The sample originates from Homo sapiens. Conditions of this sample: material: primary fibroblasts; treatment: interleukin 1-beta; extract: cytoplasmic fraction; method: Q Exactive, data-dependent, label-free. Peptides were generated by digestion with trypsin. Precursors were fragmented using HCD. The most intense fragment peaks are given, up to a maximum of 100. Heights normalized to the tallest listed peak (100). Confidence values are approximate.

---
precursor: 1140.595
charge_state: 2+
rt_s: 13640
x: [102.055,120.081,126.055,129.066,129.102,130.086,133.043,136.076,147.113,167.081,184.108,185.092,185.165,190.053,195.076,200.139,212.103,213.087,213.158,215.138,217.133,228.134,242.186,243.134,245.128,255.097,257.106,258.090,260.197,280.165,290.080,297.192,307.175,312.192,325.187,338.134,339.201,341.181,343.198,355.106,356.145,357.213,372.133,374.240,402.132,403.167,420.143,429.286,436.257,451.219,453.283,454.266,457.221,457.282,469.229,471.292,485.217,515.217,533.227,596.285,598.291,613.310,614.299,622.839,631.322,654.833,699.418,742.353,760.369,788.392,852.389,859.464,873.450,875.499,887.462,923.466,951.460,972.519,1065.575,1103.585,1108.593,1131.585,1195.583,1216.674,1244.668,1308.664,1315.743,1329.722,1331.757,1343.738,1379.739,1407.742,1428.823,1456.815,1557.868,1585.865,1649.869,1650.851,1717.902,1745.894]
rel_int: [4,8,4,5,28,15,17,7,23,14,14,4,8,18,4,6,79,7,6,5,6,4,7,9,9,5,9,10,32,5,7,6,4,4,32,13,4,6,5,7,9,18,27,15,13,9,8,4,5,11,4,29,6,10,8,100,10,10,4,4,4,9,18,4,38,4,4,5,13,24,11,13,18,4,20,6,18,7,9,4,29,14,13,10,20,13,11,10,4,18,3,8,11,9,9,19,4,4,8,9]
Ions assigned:
y1 +K	147.113
y2 +L	260.197
y3 +N	374.240
y4 +P	471.292
y5 +C[Carbamidomethyl]	631.322
y6 +E	760.369
y7 +L	873.450
y8 +V	972.519
y11 +PFL	1329.722
b1 +[Acetyl]-M[Oxidation]	190.053
b3 +ET	420.143
b4 +L	533.227
b6 +YR	852.389
b7 +V	951.460
b9 +PF	1195.583
b9++	598.291
b10 +L	1308.664
b10++	654.833
b11 +V	1407.742
b13 +LE	1649.869
y1-H2O	129.102
y1-NH3	130.086
y2-H2O	242.186
y3-NH3	357.213
y4-H2O	453.283
y4-NH3	454.266
y5-NH3	614.299
y6-H2O	742.353
b2-CH4SO	255.097
b3-CH4SO	356.145
b3-H2O	402.132
b4-CH4SO	469.229
b4-H2O	515.217
b6-CH4SO	788.392
b7-CH4SO	887.462
b10-CH4SO	1244.668
b11-CH4SO	1343.738
b12-CH4SO	1456.815
b13-CH4SO	1585.865
b14-CH4SO	1745.894
a7	923.466
a11	1379.739
prec-CH4SO++	1108.593
prec-H2O++	1131.585
internal PN-CO	184.108
internal LV-CO	185.165
internal NL-CO	200.139
internal PN	212.103
internal LV	213.158
internal TL	215.138
internal PF-CO	217.133
internal NL	228.134
internal LE	243.134
internal PF	245.128
internal C[Carbamidomethyl]P	258.090
internal EC[Carbamidomethyl]	290.080
internal PNL	325.187
internal C[Carbamidomethyl]PN	372.133
internal LEC[Carbamidomethyl]	403.167
internal VPFL	457.282
internal C[Carbamidomethyl]PNL	485.217
immonium E	102.055
immonium F	120.081
immonium C(cam)	133.043
immonium Y	136.076
Best match: [Acetyl]-M[Oxidation]ETLYRVPFLVLEC[Carbamidomethyl]PNLK, probability 99%
Formula: C104H166N24O29S2
Theoretical neutral mass: 2279.1694 Da
Taxon: Homo sapiens
Order not fixed by the main ion series: E2-T3, Y5-R6, P8-F9